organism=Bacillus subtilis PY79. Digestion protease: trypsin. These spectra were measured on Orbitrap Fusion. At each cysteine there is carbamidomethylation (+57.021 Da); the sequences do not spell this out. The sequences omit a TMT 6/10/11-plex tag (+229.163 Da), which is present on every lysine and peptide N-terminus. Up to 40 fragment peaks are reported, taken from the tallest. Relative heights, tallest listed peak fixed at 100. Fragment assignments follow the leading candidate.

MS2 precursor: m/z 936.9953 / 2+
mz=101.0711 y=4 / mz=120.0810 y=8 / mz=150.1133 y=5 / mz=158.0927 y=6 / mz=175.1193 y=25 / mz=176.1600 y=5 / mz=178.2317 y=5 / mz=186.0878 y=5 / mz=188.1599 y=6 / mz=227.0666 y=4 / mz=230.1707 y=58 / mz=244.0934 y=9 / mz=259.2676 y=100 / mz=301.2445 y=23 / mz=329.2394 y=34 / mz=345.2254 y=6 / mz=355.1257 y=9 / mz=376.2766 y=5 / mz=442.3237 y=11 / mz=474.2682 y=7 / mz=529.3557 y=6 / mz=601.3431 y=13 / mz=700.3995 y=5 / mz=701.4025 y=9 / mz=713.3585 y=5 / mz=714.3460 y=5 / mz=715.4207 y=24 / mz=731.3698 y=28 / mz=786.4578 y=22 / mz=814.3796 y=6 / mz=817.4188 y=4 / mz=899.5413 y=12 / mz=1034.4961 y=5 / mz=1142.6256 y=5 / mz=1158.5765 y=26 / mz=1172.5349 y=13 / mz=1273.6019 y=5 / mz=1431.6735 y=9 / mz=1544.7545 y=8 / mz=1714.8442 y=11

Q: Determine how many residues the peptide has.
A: The peptide is 15 residues long.

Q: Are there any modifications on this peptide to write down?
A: No.

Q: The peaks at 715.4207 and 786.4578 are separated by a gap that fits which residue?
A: A residue mass of 71.0371, that of alanine (A), matches the observed gap of 71.0371.

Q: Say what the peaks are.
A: y1 175.1193; y3 345.2254; y4 474.2682; y6 731.3698; y10 1158.5765; y11 1273.6019; y13 1431.6735; y14 1544.7545; b1 329.2394; b2 442.3237; b3 529.3557; b5 715.4207; b6 786.4578; b7 899.5413; b9 1142.6256; y1-NH3 158.0927; y6-H2O 713.3585; y6-NH3 714.3460; a1 301.2445; int(QD) 244.0934; imm Q 101.0711; tag ion 230.1707

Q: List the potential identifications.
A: VISADALQDQEEVAR - 99%

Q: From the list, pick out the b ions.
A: b1, b2, b3, b5, b6, b7 and b9.